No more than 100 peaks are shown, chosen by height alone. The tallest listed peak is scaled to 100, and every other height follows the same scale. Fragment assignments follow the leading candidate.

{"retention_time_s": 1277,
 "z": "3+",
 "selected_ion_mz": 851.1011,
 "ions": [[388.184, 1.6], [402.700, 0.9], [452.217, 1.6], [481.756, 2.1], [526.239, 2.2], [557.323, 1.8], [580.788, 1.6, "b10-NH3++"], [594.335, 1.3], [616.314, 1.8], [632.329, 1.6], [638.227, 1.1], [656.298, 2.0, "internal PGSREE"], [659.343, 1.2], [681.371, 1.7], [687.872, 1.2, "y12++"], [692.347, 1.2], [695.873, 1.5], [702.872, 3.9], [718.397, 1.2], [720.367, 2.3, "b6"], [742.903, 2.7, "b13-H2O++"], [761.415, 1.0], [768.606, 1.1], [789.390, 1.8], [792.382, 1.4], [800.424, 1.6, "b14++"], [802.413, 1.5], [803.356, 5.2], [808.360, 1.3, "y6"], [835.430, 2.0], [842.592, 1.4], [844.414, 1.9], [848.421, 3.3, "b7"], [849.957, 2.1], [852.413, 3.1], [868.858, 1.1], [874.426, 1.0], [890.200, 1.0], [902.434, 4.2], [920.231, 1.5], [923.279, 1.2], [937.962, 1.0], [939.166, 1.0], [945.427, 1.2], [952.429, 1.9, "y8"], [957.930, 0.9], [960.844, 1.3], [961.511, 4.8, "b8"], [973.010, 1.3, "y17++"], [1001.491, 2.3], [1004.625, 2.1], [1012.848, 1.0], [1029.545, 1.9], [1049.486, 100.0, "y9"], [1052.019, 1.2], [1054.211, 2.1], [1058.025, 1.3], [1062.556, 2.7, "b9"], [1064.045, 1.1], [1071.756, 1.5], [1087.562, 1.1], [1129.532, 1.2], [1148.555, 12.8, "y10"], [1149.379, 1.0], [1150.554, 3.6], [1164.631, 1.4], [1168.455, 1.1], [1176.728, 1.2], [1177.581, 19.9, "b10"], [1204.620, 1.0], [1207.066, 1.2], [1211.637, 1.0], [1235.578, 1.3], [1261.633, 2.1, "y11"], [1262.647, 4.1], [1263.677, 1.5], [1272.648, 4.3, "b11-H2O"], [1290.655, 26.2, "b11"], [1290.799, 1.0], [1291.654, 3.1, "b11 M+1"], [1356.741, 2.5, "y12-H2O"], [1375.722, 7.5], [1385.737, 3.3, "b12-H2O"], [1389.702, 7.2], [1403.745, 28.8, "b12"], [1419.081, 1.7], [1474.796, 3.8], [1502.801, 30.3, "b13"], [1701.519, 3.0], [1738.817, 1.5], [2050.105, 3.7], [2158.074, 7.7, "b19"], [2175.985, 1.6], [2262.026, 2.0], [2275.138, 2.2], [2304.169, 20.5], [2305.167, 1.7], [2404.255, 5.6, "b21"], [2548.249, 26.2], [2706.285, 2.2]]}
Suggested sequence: FRSDTLQITDLLVPGSREEFVE
Posterior probability: 0.99
Modifications: none
Monoisotopic mass: 2550.2966 Da
Bonds covered: 13 of 21
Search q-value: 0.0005
Taxon: Rattus norvegicus
Order taken from the database: F1-T5, G15-S16, R17-E19, F20-V21

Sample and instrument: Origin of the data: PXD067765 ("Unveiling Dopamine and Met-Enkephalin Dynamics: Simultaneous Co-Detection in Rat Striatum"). This one is from Rattus norvegicus. Conditions of this sample: material: striatal slice releasate; extract: C18 microbead capture. The peptides were measured without protease digestion. Mass spectrometer: timsTOF Pro 2.